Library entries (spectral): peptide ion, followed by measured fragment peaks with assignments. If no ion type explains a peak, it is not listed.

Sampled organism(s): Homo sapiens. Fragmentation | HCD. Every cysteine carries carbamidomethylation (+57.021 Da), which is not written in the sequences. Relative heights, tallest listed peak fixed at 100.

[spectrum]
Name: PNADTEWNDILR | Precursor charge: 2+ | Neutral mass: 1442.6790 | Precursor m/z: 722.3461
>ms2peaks
[212.103,100] (b2)
[1232.590,61] (y10)
[1046.523,59] (y8)
[816.436,56] (y6)
[1161.553,53] (y9)
[1346.634,43] (y11)
[945.478,38] (y7)
[283.140,33] (b3)
[175.119,26] (y1)
[398.167,25] (b4)
[401.286,24] (y3)
[630.358,24] (y5)
[184.108,24] (a2)
[713.833,16] (p-NH3(2+))
[381.140,14] (b4-NH3)
[186.088,13] (internal NA)
[516.314,11] (y4)
[288.202,10] (y2)
[713.341,10] (p-H2O(2+))
[158.092,5] (y1-NH3)
[482.187,5] (b5-NH3)
[1329.597,5] (y11-NH3)
[499.216,5] (b5)
[1043.405,4] (b9)
[229.118,4] (internal DI)
[102.056,4] (imm(E))
[1143.532,4] (y9-H2O)
[195.076,4] (b2-NH3)
[201.123,3] (internal DI-CO)
Conf.: almost certain

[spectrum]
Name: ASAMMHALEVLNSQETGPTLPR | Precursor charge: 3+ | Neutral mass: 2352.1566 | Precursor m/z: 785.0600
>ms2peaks
[741.427,100] (y7)
[640.379,98] (y6)
[272.172,94] (y2)
[583.359,68] (y5)
[870.469,50] (y8)
[1041.490,49] (b10)
[942.417,48] (b9)
[175.120,23] (y1)
[385.257,21] (y3)
[1154.576,19] (b11)
[813.381,18] (b8)
[629.256,17] (b6)
[1085.553,16] (y10)
[998.531,13] (y9)
[852.467,13] (y8-H2O)
[700.295,13] (b7)
[255.146,13] (y2-NH3)
[216.099,11] (internal SQ)
[486.306,11] (y4)
[228.135,10] (internal LN)
[1199.601,9] (y11)
[212.104,8] (b3-H2O)
[202.083,8] (internal NS)
[981.507,8] (y9-NH3)
[155.082,5] (internal GP)
[345.139,4] (internal SQE)
[678.327,4] (b13(2+))
[1182.578,4] (y11-NH3)
[315.167,4] (internal LNS)
[1181.597,4] (y11-H2O)
[258.108,4] (internal QE)
[1268.615,4] (b12)
[924.413,4] (b9-H2O)
[158.093,3] (y1-NH3)
[110.072,3] (imm(H))
[292.183,3] (y5(2+))
[1013.497,3] (a10)
[451.232,3] (internal HALE)
Conf.: almost certain

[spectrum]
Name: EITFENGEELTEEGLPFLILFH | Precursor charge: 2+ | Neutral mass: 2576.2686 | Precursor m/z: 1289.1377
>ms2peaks
[886.508,100] (y7)
[416.224,51] (y3)
[1415.743,47] (y12)
[1056.612,34] (y9)
[303.141,34] (y2)
[326.167,32] (b3-H2O)
[529.307,26] (y4)
[358.208,25] (internal LPF)
[1528.824,24] (y13)
[584.374,23] (internal PFLIL)
[471.291,23] (internal LPFL)
[731.439,23] (internal PFLILF)
[1657.866,22] (y14)
[1314.695,22] (y11)
[249.120,21] (internal TF)
[1843.928,21] (y16)
[1185.651,19] (y10)
[473.233,18] (b4-H2O)
[1957.963,17] (y17)
[215.136,17] (a2)
[378.161,16] (internal TFE)
[344.177,16] (b3)
[642.393,15] (y5)
[902.375,15] (b8-H2O)
[221.126,13] (internal TF-CO)
[903.364,13] (b8-NH3)
[277.115,13] (internal FE)
[245.126,12] (internal PF)
[773.338,12] (b7-H2O)
[243.131,12] (b2)
[602.277,11] (b5-H2O)
[1049.432,10] (b9)
[920.390,10] (b8)
[2086.995,10] (y18)
[999.594,9] (y8)
[620.284,9] (b5)
[430.153,8] (internal ENGE)
[1032.403,8] (b9-NH3)
[1031.409,8] (b9-H2O)
[492.202,7] (internal TFEN)
[301.110,7] (internal ENG)
[791.344,7] (b7)
[1639.856,7] (y14-H2O)
[1940.943,6] (y17-NH3)
[217.131,6] (internal PF-CO)
Conf.: almost certain

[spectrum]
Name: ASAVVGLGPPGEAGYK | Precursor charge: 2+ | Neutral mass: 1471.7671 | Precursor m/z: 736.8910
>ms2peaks
[818.404,100] (y8)
[212.103,99] (b3-H2O)
[875.425,86] (y9)
[1045.532,64] (y11)
[301.187,51] (a4)
[329.182,49] (b4)
[230.114,38] (b3)
[721.349,34] (y7)
[129.102,31] (y1-H2O)
[311.171,28] (b4-H2O)
[240.135,28] (internal SAV-H2O)
[258.146,27] (internal SAV)
[1144.597,26] (y12)
[284.125,21] (internal PGE)
[143.118,20] (internal AV-CO)
[147.113,18] (y1)
[988.515,18] (y10)
[438.238,17] (y4)
[171.113,17] (internal AV)
[136.076,17] (imm(Y))
[310.176,17] (y2)
[130.087,17] (y1-NH3)
[467.265,16] (b6-H2O)
[800.396,15] (y8-H2O)
[410.241,14] (b5-H2O)
[155.082,13] (internal GP)
[141.066,12] (b2-H2O)
[199.145,8] (internal VV)
[381.179,8] (internal PPGE)
[637.367,7] (b8-H2O)
Conf.: almost certain

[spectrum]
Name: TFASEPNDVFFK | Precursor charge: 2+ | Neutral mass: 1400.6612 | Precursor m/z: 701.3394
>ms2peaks
[221.128,100] (a2)
[249.123,42] (b2)
[866.439,42] (y7)
[120.081,26] (imm(F))
[1153.549,26] (y10)
[1082.511,16] (y9)
[327.129,13] (internal PND)
[441.249,12] (y3)
[320.160,10] (b3)
[426.197,7] (internal PNDV)
[540.317,6] (y4)
[294.180,6] (y2)
[147.112,6] (y1)
[129.102,5] (y1-H2O)
[573.266,4] (internal PNDVF)
[102.055,4] (imm(E))
[995.479,4] (y8)
[389.180,4] (b4-H2O)
[130.086,4] (y1-NH3)
[433.723,3] (y7(2+))
[212.102,3] (internal PN)
[407.193,3] (b4)
[159.076,3] (internal AS)
[219.113,3] (internal FA)
[977.467,2] (y8-H2O)
[518.223,2] (b5-H2O)
[217.081,2] (internal SE)
[720.332,2] (internal PNDVFF)
[769.381,2] (y6)
[191.117,2] (internal FA-CO)
[141.066,2] (internal AS-H2O)
[1135.536,2] (y10-H2O)
[509.237,2] (internal DVFF)
[199.071,2] (internal SE-H2O)
[302.149,2] (b3-H2O)
[189.087,2] (internal SE-CO)
Conf.: almost certain

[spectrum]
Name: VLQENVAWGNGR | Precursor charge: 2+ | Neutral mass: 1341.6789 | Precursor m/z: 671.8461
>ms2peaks
[660.321,100] (y6)
[873.432,59] (y8)
[589.283,54] (y5)
[175.119,50] (y1)
[185.165,50] (a2)
[403.204,46] (y4)
[1130.537,43] (y10)
[759.389,28] (y7)
[213.160,22] (b2)
[556.765,21] (y10-H2O(2+))
[258.108,19] (internal QE)
[242.150,13] (internal LQ)
[159.092,12] (imm(W))
[341.218,11] (b3)
[984.467,10] (y9-H2O)
[230.113,10] (internal QE-CO)
[158.092,9] (y1-NH3)
[232.140,8] (y2)
[572.262,7] (y5-NH3)
[372.152,7] (internal QEN)
[371.193,7] (internal LQE)
[240.097,7] (internal QE-H2O)
[346.183,6] (y3)
[214.118,6] (internal NV)
Conf.: almost certain